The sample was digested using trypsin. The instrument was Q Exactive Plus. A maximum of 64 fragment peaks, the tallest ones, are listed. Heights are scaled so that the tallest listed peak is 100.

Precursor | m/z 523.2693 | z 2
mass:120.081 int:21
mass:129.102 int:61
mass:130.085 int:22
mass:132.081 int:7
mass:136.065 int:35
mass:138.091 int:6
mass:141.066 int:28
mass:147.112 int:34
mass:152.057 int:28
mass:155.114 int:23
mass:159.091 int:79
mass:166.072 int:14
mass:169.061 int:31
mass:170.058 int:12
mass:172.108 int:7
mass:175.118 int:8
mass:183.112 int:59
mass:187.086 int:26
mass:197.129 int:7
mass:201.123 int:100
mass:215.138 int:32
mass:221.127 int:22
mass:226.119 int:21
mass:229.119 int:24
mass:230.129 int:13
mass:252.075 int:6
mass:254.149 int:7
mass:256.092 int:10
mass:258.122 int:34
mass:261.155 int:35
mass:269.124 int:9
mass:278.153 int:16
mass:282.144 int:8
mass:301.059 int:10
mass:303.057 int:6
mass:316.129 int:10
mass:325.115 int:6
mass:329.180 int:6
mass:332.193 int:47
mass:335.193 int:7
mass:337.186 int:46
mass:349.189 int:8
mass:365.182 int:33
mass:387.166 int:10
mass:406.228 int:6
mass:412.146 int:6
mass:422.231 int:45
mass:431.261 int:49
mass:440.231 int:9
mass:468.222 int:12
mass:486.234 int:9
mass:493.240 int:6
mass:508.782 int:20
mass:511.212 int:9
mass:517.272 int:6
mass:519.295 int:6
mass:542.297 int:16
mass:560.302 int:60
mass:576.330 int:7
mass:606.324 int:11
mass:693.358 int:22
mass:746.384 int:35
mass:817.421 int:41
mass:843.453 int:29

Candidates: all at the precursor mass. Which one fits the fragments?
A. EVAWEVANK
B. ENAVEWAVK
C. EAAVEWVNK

Option: A; peptide: EVAWEVANK.

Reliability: 0.99
Fragment ions: 129.102 (y1-H2O), 130.085 (y1-NH3), 147.112 (y1), 159.091 (imm W), 201.123 (a2), 229.119 (b2), 230.129 (AW-CO internal), 258.122 (AW internal), 261.155 (y2), 282.144 (b3-H2O), 316.129 (WE internal), 332.193 (y3), 365.182 (y6-NH3^2), 387.166 (AWE internal), 431.261 (y4), 468.222 (b4-H2O), 486.234 (b4), 542.297 (y5-H2O), 560.302 (y5), 746.384 (y6), 817.421 (y7)